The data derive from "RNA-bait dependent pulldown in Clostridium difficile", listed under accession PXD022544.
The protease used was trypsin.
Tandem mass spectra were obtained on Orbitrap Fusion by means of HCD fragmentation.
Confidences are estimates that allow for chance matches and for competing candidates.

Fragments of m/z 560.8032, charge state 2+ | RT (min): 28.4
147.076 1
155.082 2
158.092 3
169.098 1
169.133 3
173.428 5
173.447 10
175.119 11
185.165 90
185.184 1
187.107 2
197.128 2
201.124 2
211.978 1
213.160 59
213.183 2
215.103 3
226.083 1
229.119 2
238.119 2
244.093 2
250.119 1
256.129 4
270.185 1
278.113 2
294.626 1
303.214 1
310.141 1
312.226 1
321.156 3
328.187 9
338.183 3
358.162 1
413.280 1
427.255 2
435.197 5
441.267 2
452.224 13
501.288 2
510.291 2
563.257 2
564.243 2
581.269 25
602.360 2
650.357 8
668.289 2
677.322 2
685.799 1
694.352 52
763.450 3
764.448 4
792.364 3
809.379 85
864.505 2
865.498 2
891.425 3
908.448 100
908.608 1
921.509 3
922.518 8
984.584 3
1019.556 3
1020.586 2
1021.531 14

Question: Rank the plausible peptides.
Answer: VLVDIENYR
Match confidence: 0.99

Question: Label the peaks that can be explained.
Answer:
m/z 175.119: y1
m/z 338.183: y2
m/z 452.224: y3
m/z 581.269: y4
m/z 694.352: y5
m/z 809.379: y6
m/z 908.448: y7
m/z 1021.531: y8
m/z 213.160: b2
m/z 312.226: b3
m/z 427.255: b4
m/z 158.092: y1-NH3
m/z 321.156: y2-NH3
m/z 435.197: y3-NH3
m/z 563.257: y4-H2O
m/z 564.243: y4-NH3
m/z 677.322: y5-NH3
m/z 891.425: y7-NH3
m/z 185.165: a2
m/z 187.107: int VD-CO
m/z 201.124: int DI-CO
m/z 215.103: int VD
m/z 226.083: int EN-H2O
m/z 229.119: int DI
m/z 244.093: int EN
m/z 250.119: int NY-CO
m/z 278.113: int NY
m/z 328.187: int LVD
m/z 358.162: int DIE

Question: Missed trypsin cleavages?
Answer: Count: 0.

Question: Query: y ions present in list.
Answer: y1, y2, y3, y4, y5, y6, y7 and y8.

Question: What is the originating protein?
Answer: RNA-binding protein KhpB (jag, Q181S9), residues 134 to 142.